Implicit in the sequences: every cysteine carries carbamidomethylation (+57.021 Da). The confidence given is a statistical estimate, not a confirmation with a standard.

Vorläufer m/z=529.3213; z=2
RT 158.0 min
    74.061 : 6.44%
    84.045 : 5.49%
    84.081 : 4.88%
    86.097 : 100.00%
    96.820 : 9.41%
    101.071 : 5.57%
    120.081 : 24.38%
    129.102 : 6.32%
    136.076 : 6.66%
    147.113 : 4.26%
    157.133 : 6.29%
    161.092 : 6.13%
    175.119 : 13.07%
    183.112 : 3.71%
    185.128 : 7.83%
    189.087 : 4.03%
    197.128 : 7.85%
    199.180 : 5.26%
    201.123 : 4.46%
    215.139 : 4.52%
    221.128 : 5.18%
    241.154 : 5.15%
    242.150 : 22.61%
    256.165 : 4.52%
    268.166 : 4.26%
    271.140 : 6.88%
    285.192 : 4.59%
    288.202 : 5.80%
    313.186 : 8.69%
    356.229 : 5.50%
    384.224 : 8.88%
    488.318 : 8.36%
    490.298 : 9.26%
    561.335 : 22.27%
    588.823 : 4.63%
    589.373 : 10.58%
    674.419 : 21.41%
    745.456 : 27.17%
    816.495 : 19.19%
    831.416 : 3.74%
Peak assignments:
175.12 → y1 +R
288.20 → y2 +L
490.30 → y4 +TT
561.34 → y5 +A
674.42 → y6 +L
745.46 → y7 +A
816.50 → y8 +A
242.15 → b3 +GAL
313.19 → b4 +A
384.22 → b5 +A
101.07 → a2
285.19 → a4
356.23 → a5
157.13 → int AL-CO
185.13 → int AL
197.13 → int TL-H2O
215.14 → int TL
256.17 → int ALA
74.06 → immonium T
86.10 → immonium L/I
Assignment: GALAALATTLR 99%
Elemental formula: C46H84N14O14
Calculated mass: 1056.6291 Da
Precursor mass error: -1.0 ppm
Matched intensity: 70%
Backbone bonds with an ion: 7 of 10
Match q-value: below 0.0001
Order not shown by the fragments: G1-L3

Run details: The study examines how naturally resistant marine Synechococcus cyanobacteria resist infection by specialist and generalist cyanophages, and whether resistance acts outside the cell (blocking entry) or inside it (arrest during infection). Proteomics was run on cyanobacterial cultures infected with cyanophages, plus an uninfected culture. Recorded for this sample: organism: Synechococcus; treatment: uninfected. Cleaved with trypsin. The instrument in this experiment was Q Exactive; ions were fragmented by HCD.